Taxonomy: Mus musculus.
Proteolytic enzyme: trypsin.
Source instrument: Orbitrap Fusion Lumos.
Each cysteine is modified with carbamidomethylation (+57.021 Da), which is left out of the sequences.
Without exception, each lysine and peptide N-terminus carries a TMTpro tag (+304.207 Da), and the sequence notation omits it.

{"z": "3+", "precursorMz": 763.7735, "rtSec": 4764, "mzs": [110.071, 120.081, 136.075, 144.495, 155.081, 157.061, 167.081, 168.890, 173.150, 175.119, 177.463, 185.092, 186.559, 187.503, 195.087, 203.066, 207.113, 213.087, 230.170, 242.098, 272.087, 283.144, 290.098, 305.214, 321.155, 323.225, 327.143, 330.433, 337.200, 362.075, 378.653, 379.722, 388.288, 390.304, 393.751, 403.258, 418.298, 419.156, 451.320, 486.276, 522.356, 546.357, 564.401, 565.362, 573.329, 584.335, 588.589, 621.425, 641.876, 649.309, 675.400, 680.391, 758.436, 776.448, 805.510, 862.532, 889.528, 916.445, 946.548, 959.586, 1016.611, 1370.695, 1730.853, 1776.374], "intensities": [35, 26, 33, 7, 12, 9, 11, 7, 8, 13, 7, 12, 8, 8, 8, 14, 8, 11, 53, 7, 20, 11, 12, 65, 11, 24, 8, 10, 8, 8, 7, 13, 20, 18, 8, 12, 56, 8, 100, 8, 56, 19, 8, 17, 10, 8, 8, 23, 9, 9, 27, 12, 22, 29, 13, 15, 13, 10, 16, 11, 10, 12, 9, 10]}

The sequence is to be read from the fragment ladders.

The precursor appears at m/z 763.7735 with charge 3+; its neutral mass is 2288.299 Da.

For the y series, read from the C-terminus and start from water plus a proton (19.018):
y1 451.320: +432.302 = K(+304.21)
y2 522.356: +71.036 = A
y3 621.425: +99.069 = V
y5 805.510: +184.085 = a mass that would fit P + S
y6 862.532: +57.022 = G
y7 959.586: +97.054 = P
y8 1016.611: +57.025 = G
MH+ - last y ion: 1272.69 = an open gap

b-ion ladder, read starting at the N-terminus, from a single proton (1.007):
b1 418.298: +417.291 = L/I with the terminal +304.21
b2 546.357: +128.059 = Q
b3 675.400: +129.043 = E
b4 776.448: +101.048 = T
b5 889.528: +113.080 = L/I
b6 946.548: +57.020 = G

Joining the ladders at b 946.548 and y 1016.611: 327.15 = an open gap

Result: LQETLG[327.15]GPG[184.085]VAK, incomplete where a mass is shown. Read L as L or I.

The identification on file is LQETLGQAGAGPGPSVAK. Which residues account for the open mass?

- QAGA: calculated 327.154, observed 327.15
- PS: calculated 184.085, observed 184.085
The peptide's calculated mass is 2288.299 Da.

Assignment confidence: 99%
Peak identities: 451.320 [y1+], 305.214 [cleaved tag], 522.356 [y2+], 418.298 [b1+], 776.448 [b4+], 675.400 [b3+], 621.425 [y3+], 758.436 [b4-H2O+], 546.357 [b2+], 390.304 [a1+], 946.548 [b6+], 862.532 [y6+], 805.510 [y5+], 889.528 [b5+], 155.081 [internal GP], 403.258 [y5++], 185.092 [internal PS], 167.081 [internal PS-H2O], 959.586 [y7+], 1016.611 [y8+]